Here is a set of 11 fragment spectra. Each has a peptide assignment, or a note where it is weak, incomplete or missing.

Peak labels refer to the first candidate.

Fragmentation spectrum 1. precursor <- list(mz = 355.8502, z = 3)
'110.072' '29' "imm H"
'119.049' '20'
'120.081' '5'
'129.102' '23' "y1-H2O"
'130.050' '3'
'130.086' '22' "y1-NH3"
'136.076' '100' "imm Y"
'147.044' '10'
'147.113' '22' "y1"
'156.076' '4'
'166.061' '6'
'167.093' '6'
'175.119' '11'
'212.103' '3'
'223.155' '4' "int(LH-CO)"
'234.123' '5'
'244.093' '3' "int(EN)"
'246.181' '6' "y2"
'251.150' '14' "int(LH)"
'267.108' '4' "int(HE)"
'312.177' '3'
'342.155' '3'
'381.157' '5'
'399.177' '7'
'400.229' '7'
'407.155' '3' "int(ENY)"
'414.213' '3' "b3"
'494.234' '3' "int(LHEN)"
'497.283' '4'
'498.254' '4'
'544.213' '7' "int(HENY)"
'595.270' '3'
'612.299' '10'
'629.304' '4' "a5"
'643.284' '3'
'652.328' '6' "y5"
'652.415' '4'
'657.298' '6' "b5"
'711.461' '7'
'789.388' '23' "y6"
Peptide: YLHENYVK
Conf.: very high
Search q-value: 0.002
Neutral mass: 1064.529 Da

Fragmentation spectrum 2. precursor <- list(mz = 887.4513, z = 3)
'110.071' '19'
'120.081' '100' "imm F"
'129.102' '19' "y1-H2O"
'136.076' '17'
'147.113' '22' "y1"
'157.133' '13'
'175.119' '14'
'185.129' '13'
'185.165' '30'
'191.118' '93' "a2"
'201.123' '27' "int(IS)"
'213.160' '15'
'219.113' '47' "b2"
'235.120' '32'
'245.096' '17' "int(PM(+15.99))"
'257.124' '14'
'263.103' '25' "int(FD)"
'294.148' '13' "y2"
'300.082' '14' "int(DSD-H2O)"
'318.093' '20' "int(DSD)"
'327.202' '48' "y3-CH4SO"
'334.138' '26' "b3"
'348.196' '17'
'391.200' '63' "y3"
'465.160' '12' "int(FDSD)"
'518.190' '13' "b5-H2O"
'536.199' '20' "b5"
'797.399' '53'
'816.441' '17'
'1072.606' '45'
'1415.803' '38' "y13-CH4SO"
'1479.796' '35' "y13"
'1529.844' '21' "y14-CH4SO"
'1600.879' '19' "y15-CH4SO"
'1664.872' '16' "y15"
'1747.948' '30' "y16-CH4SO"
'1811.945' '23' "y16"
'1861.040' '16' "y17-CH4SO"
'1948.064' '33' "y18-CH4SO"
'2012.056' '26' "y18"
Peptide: AFDSDISLFANPIQRPEPIGTPM(+15.99)K
Conf.: high
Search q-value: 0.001
Neutral mass: 2659.332 Da

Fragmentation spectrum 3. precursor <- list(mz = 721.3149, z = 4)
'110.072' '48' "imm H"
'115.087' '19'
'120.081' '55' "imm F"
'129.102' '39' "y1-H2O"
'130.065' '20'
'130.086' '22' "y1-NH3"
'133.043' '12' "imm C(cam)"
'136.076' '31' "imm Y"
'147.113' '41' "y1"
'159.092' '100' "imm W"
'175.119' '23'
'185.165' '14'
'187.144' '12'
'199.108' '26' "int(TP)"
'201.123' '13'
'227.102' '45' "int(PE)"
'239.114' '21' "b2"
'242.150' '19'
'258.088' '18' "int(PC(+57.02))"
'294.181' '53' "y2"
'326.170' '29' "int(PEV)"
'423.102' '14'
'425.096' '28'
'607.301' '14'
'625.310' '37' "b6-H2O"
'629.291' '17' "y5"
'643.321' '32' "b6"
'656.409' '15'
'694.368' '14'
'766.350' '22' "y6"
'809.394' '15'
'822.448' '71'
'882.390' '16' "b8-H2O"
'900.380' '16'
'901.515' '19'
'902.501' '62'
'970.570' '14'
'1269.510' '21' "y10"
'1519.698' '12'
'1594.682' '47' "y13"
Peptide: HTFVGTPC(+57.02)WMAPEVMEQDHGYDFK
Conf.: high
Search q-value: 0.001
Neutral mass: 2881.230 Da

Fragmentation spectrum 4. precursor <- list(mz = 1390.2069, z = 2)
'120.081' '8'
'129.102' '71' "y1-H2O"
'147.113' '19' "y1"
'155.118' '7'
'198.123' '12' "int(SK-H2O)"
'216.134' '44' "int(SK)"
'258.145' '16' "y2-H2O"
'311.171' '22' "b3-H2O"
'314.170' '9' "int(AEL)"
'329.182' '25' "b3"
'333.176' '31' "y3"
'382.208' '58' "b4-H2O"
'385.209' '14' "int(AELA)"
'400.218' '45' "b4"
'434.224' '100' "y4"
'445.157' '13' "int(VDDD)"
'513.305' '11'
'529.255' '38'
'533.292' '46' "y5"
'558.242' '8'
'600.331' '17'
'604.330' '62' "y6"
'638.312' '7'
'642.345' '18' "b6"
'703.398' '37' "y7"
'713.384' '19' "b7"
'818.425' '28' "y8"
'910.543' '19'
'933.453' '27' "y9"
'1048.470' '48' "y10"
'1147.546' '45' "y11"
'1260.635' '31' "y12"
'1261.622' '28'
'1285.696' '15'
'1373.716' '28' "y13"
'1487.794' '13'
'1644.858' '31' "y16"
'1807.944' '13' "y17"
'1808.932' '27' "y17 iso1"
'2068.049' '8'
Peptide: (+42.01)-ASKAELAC(+57.02)VYSALILVDDDVAVTGEK
Conf.: high
Alternatives: ASK(+42.01)AELAC(+57.02)VYSALILVDDDVAVTGEK - very low
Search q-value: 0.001
Neutral mass: 2778.399 Da

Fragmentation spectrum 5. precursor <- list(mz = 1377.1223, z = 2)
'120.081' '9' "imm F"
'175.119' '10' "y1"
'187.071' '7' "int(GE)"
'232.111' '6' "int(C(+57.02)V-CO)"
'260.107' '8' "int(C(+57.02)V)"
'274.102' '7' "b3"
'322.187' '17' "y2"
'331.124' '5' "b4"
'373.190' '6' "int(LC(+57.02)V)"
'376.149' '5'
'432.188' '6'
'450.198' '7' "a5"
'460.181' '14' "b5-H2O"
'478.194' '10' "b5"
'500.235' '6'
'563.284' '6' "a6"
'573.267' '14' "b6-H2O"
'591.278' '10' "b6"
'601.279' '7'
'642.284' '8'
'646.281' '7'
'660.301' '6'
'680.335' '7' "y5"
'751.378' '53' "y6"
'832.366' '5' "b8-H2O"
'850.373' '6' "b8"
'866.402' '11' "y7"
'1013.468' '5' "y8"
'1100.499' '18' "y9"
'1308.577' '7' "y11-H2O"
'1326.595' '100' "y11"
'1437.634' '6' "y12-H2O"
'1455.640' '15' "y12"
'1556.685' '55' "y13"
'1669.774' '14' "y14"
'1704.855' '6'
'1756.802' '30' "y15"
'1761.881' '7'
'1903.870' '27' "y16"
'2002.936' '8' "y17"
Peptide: SGEGFLC(+57.02)VFSITEPESFDATQEFR
Conf.: very high
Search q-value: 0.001
Neutral mass: 2752.230 Da

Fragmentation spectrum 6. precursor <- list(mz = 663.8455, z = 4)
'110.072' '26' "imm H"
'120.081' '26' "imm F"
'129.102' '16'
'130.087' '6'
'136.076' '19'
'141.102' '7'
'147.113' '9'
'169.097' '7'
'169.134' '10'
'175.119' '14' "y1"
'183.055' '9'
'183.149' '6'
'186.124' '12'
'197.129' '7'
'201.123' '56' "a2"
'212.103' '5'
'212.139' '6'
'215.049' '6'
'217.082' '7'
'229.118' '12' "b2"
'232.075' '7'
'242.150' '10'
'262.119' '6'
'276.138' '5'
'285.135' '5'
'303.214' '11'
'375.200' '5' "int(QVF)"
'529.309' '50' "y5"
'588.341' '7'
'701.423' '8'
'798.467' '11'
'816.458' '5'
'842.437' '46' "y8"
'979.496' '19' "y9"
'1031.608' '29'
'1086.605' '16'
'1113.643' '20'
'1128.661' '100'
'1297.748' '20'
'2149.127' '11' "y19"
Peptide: DIM(+15.99)KPPVQQVFNLFHPTDPVASR
Conf.: high
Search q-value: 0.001
Neutral mass: 2651.353 Da

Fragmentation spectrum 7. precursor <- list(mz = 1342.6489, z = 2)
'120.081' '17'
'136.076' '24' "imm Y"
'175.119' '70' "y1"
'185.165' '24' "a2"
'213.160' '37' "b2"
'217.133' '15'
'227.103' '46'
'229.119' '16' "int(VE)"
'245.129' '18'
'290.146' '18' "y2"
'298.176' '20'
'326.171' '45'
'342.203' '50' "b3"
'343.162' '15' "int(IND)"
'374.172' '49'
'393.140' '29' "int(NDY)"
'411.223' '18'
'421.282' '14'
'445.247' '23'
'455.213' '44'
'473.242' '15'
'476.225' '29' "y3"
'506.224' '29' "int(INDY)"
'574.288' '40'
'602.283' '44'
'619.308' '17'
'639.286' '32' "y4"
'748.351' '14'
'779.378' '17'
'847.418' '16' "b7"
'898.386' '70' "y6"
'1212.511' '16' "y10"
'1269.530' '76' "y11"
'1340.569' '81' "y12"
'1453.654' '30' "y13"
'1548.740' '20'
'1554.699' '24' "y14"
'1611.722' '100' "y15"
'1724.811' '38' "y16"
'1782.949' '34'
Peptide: IVEINDYLLGTLAGGAADC(+57.02)VYWDR
Conf.: very high
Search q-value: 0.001
Neutral mass: 2683.283 Da

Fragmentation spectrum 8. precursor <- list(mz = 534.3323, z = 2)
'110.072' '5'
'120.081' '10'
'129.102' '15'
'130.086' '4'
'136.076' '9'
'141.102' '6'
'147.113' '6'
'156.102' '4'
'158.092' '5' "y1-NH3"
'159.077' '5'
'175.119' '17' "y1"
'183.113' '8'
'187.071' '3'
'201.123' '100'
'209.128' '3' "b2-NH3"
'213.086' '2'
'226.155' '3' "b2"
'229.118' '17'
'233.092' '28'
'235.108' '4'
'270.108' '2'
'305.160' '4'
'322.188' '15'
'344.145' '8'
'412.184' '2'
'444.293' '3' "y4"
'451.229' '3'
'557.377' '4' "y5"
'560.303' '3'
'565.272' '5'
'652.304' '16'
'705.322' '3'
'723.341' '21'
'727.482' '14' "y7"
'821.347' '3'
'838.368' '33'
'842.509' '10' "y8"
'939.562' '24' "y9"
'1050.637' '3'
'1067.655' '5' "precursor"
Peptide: KPDGLLLGVR
Conf.: very high
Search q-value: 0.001
Neutral mass: 1066.650 Da

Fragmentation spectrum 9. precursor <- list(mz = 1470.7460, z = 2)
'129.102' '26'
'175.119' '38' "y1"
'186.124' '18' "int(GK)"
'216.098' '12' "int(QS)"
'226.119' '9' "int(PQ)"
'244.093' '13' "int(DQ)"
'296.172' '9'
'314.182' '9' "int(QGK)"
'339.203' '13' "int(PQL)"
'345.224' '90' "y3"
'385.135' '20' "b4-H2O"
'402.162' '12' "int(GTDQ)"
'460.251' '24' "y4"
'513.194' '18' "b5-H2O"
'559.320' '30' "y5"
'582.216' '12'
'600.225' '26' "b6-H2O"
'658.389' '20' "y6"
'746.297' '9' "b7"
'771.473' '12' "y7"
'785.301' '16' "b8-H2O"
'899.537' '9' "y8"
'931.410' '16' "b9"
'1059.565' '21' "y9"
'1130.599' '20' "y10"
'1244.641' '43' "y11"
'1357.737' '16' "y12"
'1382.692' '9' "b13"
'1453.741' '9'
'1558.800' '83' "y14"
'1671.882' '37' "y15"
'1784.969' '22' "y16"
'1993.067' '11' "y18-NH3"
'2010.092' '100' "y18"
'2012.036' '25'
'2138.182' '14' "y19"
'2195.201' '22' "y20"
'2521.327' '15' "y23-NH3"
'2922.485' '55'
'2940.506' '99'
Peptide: EGTDQSQGKPQLISNINAC(+57.02)QLVVDAVR
Conf.: very high
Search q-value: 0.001
Neutral mass: 2939.477 Da

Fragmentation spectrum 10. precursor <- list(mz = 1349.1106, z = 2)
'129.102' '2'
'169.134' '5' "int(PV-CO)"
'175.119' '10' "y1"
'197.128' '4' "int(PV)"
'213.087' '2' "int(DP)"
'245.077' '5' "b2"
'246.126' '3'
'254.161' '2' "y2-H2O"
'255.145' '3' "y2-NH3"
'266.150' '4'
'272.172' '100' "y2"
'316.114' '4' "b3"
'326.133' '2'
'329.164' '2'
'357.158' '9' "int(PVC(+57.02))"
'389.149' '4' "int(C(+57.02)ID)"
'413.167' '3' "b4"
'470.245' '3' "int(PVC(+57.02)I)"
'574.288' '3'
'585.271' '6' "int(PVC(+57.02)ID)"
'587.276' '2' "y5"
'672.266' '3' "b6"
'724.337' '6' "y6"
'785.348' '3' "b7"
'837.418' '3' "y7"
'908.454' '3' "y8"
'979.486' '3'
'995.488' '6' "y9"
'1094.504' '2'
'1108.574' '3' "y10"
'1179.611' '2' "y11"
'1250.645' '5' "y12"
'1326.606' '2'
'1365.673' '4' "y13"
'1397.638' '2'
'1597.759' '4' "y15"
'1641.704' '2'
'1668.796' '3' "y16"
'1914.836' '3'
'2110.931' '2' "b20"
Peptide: DEAPVC(+57.02)IDEATMDAALSALHEADPR
Conf.: very high
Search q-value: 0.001
Neutral mass: 2696.207 Da

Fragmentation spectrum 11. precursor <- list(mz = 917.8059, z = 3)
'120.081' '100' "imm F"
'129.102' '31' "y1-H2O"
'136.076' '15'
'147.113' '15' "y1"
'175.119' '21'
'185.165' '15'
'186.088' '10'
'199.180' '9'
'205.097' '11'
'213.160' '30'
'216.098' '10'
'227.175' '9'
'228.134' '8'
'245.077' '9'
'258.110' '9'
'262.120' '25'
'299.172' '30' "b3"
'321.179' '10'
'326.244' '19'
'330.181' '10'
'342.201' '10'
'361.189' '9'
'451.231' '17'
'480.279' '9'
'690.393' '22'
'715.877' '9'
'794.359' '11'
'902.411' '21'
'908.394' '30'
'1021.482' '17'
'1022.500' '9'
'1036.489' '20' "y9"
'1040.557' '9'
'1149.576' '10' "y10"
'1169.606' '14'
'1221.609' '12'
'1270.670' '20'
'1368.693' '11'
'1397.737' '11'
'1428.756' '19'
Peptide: LGQLTGTNLDEIFSLINTDQESSKK
Conf.: low
Neutral mass: 2750.396 Da

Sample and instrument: Species in the dataset: Spodoptera frugiperda and Trichoplusia ni. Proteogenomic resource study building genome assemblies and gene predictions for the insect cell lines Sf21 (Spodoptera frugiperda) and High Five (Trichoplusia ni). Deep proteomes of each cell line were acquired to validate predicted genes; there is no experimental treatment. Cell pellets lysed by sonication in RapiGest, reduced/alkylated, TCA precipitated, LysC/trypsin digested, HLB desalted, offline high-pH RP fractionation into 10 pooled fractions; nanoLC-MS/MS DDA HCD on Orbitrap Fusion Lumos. The enzyme used for digestion was trypsin. Note that fragments of known charge are reported as if singly charged.